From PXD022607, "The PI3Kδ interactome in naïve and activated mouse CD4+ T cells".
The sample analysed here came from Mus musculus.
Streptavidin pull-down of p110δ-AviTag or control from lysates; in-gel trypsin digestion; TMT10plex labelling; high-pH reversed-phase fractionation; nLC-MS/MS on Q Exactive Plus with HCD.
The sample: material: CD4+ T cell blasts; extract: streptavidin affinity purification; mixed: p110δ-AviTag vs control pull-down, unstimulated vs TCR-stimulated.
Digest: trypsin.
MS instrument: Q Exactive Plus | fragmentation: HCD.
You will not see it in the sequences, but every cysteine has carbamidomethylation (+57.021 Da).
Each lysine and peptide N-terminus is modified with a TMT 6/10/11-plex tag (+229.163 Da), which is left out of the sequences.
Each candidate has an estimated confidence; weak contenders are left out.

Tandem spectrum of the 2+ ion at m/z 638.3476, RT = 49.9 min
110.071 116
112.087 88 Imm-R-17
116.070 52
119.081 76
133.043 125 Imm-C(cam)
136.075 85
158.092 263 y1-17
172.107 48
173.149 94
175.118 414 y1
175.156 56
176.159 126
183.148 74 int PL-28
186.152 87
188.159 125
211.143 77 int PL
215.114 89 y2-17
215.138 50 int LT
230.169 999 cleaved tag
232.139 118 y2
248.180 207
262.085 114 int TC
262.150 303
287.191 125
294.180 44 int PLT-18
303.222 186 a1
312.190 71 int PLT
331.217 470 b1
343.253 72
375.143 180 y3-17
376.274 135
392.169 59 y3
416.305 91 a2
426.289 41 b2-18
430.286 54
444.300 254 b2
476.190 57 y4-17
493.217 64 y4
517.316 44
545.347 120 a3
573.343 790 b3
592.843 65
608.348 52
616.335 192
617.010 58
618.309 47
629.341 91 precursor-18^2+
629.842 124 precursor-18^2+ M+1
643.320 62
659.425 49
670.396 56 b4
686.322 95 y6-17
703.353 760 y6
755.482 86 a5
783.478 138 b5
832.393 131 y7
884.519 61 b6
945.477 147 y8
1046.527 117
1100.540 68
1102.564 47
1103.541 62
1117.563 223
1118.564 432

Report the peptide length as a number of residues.
9 residues long.

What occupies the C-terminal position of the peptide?
The residue is arginine (R).

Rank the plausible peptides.
TIEPLTCGR
Posterior probability: 0.99